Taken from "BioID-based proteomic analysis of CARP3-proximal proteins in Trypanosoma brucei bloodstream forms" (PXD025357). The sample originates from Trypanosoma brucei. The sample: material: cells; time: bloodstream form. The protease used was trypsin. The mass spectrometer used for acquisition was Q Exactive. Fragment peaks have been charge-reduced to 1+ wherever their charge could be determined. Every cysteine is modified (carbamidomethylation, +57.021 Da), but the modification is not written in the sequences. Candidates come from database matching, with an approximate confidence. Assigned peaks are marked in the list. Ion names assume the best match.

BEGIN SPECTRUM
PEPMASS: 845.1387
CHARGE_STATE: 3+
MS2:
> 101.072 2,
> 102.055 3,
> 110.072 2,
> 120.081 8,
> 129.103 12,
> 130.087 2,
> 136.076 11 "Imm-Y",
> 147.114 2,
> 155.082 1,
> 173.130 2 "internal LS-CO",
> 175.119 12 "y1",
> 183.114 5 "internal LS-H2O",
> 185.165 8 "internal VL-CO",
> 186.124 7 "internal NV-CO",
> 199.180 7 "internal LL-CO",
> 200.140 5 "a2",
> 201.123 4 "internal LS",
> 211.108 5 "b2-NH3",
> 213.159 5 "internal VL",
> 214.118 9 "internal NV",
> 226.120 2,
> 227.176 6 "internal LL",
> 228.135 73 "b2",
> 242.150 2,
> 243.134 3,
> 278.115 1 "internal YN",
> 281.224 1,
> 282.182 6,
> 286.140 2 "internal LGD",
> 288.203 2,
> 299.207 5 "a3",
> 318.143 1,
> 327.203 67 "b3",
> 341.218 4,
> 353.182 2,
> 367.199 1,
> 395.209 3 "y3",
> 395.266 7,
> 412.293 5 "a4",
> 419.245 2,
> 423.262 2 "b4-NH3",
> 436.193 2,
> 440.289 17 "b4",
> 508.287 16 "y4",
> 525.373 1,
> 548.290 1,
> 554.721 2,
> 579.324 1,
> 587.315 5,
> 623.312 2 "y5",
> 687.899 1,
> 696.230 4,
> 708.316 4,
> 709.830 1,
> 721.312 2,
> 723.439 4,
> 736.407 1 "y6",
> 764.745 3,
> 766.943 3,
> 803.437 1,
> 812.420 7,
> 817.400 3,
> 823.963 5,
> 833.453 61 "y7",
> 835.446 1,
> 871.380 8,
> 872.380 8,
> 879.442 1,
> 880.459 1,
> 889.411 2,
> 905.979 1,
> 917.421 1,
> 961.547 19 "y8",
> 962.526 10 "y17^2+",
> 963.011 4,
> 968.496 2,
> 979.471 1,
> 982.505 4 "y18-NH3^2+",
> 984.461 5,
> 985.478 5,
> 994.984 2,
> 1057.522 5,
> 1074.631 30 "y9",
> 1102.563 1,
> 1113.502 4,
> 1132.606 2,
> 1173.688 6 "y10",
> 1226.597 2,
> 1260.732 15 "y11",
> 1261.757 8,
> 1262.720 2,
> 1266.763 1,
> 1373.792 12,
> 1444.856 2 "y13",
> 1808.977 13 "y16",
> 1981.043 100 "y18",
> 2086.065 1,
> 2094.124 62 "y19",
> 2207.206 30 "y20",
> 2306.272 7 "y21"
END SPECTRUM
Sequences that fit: {"INVLLGDYNSALSVLKPLDIYGR": "99%"}
Modifications: none | Theoretical neutral mass: 2532.3952 Da | Precursor mass error: -0.4 ppm | Share of listed intensity explained: 77% | Bonds covered: 17 of 22 | Protein match: Eukaryotic translation initiation factor 3 subunit L (Tb10.70.2570, Q38BD7) | Residues: 203-225 | Taxon: Trypanosoma brucei | Observed mass: 2532.394 Da | Stretches of unproven order: I1-N2, Y8-S10, A11-L12, Y21-G22